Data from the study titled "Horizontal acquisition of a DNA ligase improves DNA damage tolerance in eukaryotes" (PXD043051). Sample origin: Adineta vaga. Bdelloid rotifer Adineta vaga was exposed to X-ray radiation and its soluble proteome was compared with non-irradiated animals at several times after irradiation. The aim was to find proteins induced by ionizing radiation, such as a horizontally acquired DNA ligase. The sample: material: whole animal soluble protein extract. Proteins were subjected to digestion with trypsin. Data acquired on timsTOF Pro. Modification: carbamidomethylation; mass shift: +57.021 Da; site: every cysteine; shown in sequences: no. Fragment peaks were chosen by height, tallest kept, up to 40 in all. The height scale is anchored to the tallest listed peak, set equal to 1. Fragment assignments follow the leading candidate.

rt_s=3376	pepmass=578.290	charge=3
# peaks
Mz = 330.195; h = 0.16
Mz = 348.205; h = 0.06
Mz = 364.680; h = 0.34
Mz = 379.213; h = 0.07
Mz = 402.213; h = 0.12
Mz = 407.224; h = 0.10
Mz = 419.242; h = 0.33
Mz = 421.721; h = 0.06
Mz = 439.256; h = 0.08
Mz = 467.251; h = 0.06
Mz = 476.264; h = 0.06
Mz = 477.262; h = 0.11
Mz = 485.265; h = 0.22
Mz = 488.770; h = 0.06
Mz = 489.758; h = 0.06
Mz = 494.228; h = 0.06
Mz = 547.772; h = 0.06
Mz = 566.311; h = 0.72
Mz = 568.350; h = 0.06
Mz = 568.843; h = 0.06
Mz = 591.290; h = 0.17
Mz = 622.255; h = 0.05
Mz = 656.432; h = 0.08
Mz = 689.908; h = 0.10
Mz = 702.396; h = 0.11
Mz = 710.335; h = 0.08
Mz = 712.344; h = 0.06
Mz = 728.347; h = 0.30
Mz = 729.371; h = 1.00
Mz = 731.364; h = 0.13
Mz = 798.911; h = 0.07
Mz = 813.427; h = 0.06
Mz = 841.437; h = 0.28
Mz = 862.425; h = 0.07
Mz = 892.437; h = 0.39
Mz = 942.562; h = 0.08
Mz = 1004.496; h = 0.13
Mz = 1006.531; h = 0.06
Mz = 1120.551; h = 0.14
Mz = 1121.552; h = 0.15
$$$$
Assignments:
- 419.24: y3
- 566.31: y4
- 729.37: y5
- 892.44: y6
- 1120.55: y8
- 348.21: b3
- 485.27: b4
- 728.35: b6
- 364.68: b6++
- 841.44: b7
- 1004.50: b8
- 402.21: y3-NH3
- 712.34: y5-NH3
- 330.20: b3-H2O
- 467.25: b4-H2O
- 710.34: b6-H2O
- 379.21: int LHQ
- 476.26: int PLHQ
- 591.29: int PLHQD
- 1121.55: y8 isotope
Proposed sequence: HPLHQDLYYFPFR
How sure: almost certain, 99%
Monoisotopic mass: 1731.8522 Da
Matched intensity: 76%
Backbone bonds with an ion: 8 of 12
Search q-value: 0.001
Measured neutral mass: 1731.848 Da
Order not shown by the fragments: H1-L3, P11-R13